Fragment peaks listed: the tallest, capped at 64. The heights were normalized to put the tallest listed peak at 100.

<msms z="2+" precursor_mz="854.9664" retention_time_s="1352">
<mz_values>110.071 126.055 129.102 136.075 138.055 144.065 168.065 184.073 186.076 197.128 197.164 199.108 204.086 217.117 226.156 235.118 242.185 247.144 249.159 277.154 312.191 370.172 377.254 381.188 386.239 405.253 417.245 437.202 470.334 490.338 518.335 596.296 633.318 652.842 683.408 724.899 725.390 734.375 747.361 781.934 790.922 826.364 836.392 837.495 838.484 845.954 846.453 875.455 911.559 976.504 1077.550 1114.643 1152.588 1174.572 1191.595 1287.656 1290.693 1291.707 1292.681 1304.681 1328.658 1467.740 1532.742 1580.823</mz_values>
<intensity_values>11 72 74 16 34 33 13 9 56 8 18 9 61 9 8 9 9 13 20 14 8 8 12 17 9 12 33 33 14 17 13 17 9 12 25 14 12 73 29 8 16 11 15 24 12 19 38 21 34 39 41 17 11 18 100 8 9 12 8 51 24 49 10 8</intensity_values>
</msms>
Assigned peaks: 136.075 [imm(Y)] | 242.185 [b2] | 249.159 [int(IY-CO)] | 277.154 [int(IY)] | 377.254 [a3] | 405.253 [b3] | 417.245 [y3] | 490.338 [a4] | 518.335 [b4] | 596.296 [y10(2+)] | 633.318 [y5] | 652.842 [y11(2+)] | 724.899 [b12(2+)] | 734.375 [y12(2+)] | 747.361 [y6] | 790.922 [y13(2+)] | 845.954 [precursor-H2O(2+)] | 846.453 [precursor-NH3(2+)] | 875.455 [y7] | 976.504 [y8] | 1077.550 [y9] | 1174.572 [y10-NH3] | 1191.595 [y10] | 1287.656 [y11-NH3] | 1292.681 [b11] | 1304.681 [y11] | 1467.740 [y12] | 1580.823 [y13]
Putative peptide: KIYINTTKNTDRIE 99%
Modified residues: none; Chemical formula: C74H125N21O25; Calculated monoisotopic mass: 1707.9155 Da; Intensity explained: 49%; Protein: Uncharacterized protein LOC103522857 (LOC103522857, A0A1S3DQC2); Location: 133-146

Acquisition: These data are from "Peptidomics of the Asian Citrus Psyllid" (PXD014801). Sample species: Diaphorina citri. The study develops methods to extract endogenous peptides from the Asian citrus psyllid, the insect vector of the bacteria causing Huanglongbing, and describes its native peptidome with a focus on candidate neuropeptides. Phenol, chloroform/methanol and TCA/acetone extraction methods were compared. No protease step here; the peptides were measured undigested. These spectra were measured on Orbitrap Fusion Lumos.